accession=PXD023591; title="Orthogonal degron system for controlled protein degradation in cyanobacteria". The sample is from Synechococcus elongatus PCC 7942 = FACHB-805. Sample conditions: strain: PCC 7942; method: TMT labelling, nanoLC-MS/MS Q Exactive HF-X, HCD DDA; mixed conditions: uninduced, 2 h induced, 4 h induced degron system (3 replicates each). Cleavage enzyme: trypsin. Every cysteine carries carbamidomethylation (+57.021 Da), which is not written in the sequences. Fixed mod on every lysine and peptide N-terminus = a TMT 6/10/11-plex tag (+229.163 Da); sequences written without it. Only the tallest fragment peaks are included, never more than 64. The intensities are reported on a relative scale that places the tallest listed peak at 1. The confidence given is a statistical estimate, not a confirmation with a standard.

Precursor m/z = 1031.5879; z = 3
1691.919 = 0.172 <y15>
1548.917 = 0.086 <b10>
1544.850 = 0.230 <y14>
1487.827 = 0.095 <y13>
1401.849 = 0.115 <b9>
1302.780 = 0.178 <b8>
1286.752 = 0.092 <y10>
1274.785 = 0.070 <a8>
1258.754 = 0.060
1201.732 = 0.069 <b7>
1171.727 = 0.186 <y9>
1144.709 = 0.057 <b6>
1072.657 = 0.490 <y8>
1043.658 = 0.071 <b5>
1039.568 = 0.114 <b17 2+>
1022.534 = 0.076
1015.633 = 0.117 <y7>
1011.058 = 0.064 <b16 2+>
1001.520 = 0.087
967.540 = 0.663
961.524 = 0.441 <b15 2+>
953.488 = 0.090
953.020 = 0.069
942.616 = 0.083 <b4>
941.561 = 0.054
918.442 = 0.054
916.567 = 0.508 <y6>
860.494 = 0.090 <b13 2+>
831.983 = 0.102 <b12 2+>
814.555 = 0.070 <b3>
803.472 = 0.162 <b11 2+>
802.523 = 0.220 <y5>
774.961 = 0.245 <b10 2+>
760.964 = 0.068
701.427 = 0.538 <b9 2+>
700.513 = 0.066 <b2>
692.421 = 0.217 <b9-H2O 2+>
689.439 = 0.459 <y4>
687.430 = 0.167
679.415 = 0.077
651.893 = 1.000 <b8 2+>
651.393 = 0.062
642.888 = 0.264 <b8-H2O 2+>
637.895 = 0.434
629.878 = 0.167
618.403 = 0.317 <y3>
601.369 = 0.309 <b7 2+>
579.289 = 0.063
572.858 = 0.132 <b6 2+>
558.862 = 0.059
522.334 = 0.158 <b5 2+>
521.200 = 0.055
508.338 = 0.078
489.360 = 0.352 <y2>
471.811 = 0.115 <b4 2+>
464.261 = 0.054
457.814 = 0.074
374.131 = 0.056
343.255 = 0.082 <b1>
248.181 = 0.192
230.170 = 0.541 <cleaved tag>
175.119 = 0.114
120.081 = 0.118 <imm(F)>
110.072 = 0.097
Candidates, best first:
  LKNQTTGTVFGGGSDVGVNLAEKL | 0.99
Calculated mass: 3091.7486 Da
Precursor error: -2.2 ppm
Share of listed intensity explained: 75%
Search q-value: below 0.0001
Source protein: Phosphate-binding protein (Synpcc7942_2444, Q31KE5)
Species: Synechococcus elongatus
Measured neutral mass: 3091.742 Da
Order not fixed by the main ion series: K23-L24